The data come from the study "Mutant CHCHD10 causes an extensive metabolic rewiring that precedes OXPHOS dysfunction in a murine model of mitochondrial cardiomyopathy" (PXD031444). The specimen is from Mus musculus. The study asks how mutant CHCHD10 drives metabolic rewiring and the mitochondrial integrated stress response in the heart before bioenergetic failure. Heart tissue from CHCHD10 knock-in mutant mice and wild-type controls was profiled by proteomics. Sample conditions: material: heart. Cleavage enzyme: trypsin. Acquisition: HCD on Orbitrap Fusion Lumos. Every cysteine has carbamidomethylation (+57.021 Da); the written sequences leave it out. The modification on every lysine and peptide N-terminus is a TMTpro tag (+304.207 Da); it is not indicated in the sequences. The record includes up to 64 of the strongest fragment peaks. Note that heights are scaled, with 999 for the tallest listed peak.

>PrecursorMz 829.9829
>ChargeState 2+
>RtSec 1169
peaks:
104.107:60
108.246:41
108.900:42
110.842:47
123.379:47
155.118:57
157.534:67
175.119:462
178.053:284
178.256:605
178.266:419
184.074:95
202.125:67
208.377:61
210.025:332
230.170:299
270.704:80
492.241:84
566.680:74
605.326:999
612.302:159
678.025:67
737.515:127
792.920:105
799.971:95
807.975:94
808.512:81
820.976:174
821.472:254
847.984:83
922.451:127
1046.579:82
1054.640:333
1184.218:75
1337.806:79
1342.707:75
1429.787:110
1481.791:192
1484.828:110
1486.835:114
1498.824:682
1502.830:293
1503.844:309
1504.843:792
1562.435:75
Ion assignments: 175.119: y1, 492.241: y4, 605.326: y5, 737.515: b1, 820.976: precursor-H2O^2+, 821.472: precursor-NH3^2+, 922.451: y8, 1054.640: b4
Peptide: KTTDISTER
Estimated confidence: fairly high, 95%
Molecular formula: C58[13C]14H125N15[15N]4O24
Calculated mass: 1657.9496 Da
Cleavages seen: 4 of 8
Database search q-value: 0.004
Protein: Titin (Ttn, A2ASS6)
Protein positions: 794-802
Protein's organism: Mus musculus
Neutral mass: 1657.951 Da